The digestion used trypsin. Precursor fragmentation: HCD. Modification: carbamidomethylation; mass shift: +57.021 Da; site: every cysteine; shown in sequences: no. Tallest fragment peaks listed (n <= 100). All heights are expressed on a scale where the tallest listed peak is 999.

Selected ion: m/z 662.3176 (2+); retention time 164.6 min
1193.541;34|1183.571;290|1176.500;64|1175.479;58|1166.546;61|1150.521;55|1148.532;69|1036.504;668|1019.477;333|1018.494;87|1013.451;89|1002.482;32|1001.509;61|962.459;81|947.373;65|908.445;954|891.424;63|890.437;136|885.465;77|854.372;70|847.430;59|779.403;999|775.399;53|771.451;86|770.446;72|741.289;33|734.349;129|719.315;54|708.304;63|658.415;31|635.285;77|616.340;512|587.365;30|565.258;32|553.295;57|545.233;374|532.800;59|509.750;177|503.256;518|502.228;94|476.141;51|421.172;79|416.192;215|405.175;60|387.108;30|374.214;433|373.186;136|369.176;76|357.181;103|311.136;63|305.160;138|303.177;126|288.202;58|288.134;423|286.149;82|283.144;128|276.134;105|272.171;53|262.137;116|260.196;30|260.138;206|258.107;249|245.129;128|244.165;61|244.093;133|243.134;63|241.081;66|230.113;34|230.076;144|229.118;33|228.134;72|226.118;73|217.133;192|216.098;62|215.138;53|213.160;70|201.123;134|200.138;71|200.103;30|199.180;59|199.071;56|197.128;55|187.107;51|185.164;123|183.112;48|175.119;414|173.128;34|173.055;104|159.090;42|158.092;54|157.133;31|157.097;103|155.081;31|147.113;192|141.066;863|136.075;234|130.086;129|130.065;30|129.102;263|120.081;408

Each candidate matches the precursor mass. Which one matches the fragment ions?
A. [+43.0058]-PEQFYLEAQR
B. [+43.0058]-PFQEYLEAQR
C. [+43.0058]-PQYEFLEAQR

It's B: [+43.0058]-PFQEYLEAQR. Matched b and y ions per candidate: 10 for A, 14 for B and 8 for C.

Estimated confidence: high, 99%
Fragment matches: imm. F at 120.081, imm. Y at 136.075, b1 at 141.066, y1-NH3 at 158.092, y1 at 175.119, int. AQ at 200.103, int. LE-CO at 215.138, int. QE-CO at 230.113, int. LE at 243.134, int. QE at 258.107, a2 at 260.138, int. FQ at 276.134, y2-NH3 at 286.149, b2 at 288.134, y2 at 303.177, y3 at 374.214, int. FQE at 405.175, b3 at 416.192, int. QEY at 421.172, y4 at 503.256, y8-H2O++ at 509.750, b4 at 545.233, y5 at 616.340, b5 at 708.304, y6 at 779.403, y7-H2O at 890.437, y7-NH3 at 891.424, y7 at 908.445, y8-H2O at 1018.494, y8-NH3 at 1019.477, y8 at 1036.504, y9-NH3 at 1166.546, y9 at 1183.571